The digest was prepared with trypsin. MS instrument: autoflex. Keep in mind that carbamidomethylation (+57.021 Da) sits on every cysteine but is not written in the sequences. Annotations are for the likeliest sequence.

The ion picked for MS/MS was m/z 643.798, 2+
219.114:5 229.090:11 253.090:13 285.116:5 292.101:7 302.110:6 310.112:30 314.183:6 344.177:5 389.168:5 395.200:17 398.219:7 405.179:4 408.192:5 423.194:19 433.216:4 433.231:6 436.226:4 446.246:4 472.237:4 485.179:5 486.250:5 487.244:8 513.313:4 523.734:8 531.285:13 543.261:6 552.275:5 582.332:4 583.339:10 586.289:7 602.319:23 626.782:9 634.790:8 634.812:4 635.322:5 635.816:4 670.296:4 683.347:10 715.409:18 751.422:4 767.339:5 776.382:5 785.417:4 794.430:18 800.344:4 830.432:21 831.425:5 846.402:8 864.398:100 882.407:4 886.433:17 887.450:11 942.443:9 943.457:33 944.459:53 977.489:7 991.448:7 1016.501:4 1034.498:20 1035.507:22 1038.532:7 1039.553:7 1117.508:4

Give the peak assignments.
b2 253.090 | b3-H2O 292.101 | b3 310.112 | y2-NH3 344.177 | a4 395.200 | b4-H2O 405.179 | b4 423.194 | y10++ 586.289 | prec-H2O++ 634.790 | y6 767.339 | y7 864.398 | y8 977.489 | y9 1034.498 | y9 iso1 1035.507

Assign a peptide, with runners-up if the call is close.
1. DHGLPGYN(deam)AWR: very likely

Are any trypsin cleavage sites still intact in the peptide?
No missed sites.

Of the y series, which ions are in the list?
y6, y7, y8, y9 and y10.

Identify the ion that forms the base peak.
m/z 864.398 corresponds to y7, i.e. the last 7 residues (PGYNAWR), charge 1+.